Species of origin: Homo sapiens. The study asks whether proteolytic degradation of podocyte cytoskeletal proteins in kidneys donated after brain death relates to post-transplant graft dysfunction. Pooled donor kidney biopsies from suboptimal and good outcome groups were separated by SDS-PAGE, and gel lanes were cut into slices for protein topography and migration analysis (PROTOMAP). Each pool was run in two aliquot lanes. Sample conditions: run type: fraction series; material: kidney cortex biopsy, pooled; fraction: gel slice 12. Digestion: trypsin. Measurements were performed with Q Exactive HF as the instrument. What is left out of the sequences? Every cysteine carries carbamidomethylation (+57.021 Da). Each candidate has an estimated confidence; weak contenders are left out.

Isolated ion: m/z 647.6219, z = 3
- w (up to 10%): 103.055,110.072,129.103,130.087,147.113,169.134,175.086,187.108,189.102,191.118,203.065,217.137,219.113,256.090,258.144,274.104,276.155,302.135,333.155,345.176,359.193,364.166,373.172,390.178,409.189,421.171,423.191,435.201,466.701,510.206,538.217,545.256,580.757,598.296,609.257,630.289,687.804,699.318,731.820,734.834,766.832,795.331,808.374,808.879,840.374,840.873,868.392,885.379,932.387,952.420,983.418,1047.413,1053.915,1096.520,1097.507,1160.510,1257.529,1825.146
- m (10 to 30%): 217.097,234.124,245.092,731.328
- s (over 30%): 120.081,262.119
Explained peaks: 110.072 is imm H, 120.081 is imm F, 129.103 is y1-H2O, 130.087 is y1-NH3, 147.113 is y1, 191.118 is int(FA-CO), 203.065 is int(SD), 219.113 is int(FA), 234.124 is a2, 245.092 is b2-NH3, 258.144 is y2-H2O, 262.119 is b2, 274.104 is int(ASD), 276.155 is y2, 302.135 is int(SDV), 333.155 is int(NFA), 359.193 is y3-CH4SO, 373.172 is int(ASDV), 409.189 is b3, 421.171 is int(FASD), 423.191 is y3, 466.701 is y7^2+, 510.206 is int(DHWA), 538.217 is y4, 545.256 is y5-CH4SO, 580.757 is y9^2+, 598.296 is y10-CH4SO^2+, 609.257 is y5, 630.289 is y10^2+, 687.804 is y11^2+, 699.318 is y12-CH4SO^2+, 731.328 is y12^2+, 766.832 is y13^2+, 795.331 is y6, 808.374 is y14-CH4SO^2+, 808.879 is y14-CH4SO^2+ 13C, 840.374 is y14^2+, 840.873 is y14^2+ 13C, 868.392 is y7-CH4SO, 932.387 is y7, 983.418 is y8-CH4SO, 1047.413 is y8, 1160.510 is y9
Interpretation: FNFASDVLDHWADM[Oxidation]EK
Confidence: 99%
Modifications: oxidation on M14 | Monoisotopic mass: 1939.8411 Da | Matched intensity: 80% | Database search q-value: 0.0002 | Order not fixed by the main ion series: F1-N2